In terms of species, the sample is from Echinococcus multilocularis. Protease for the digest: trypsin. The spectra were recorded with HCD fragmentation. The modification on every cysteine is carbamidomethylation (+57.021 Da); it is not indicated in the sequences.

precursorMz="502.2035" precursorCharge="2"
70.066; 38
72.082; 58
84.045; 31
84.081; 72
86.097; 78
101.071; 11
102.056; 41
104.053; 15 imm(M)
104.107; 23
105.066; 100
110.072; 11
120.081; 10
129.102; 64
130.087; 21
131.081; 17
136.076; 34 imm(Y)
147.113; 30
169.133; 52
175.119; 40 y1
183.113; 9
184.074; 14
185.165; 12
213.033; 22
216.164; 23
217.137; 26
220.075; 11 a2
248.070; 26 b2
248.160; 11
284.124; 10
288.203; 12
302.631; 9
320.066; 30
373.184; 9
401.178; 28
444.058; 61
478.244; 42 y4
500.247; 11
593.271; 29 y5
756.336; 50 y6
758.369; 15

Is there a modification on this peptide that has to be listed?
No modification to report.

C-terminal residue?
R = arginine.

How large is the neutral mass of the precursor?
A neutral mass of 1002.392 Da follows from (m/z − 1.00728) × 2.

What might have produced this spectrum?
1. SCYDTAMR - 0.99